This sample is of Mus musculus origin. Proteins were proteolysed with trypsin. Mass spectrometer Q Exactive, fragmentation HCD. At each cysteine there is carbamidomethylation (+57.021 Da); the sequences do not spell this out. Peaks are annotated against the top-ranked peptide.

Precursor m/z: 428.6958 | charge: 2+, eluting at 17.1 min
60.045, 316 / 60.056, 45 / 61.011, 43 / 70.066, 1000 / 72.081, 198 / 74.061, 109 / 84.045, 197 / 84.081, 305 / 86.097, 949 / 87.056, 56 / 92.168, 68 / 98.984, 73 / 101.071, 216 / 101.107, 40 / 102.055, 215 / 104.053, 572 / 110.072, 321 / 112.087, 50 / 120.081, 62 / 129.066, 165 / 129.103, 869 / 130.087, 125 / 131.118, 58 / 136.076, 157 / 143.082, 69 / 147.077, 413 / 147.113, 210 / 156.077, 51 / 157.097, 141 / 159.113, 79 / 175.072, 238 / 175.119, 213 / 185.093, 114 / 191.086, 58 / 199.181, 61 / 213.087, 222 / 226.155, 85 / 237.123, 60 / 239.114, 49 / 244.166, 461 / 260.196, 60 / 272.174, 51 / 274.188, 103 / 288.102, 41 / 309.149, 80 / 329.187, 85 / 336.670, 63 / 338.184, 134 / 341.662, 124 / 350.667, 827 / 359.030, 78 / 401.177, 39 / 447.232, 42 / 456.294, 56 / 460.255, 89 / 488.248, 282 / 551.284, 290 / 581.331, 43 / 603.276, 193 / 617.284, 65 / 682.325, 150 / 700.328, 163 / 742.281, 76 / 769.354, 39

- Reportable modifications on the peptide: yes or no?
  No, none to report.

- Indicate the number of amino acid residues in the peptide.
  The peptide is 8 residues long.

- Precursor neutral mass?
  855.377 Da, the result of (m/z minus 1.00728) times 2.

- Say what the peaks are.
  60.045,a1
70.066,P immonium
84.081,K-NH3 immonium
101.107,K immonium
104.053,M immonium
129.103,y1-H2O
130.087,y1-NH3
136.076,Y immonium
147.077,a2
147.113,y1
175.072,b2
226.155,y2-H2O
244.166,y2
288.102,b3-H2O
341.662,y6^2
551.284,y5
682.325,y6
769.354,y7

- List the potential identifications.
  - SSMGSYPK	99%

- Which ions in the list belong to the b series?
  b2.

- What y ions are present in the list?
  y1, y2, y5, y6 and y7.

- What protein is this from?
  Transcription factor A, mitochondrial (Tfam, P40630), residues 43 to 50.

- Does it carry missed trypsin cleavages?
  No missed sites.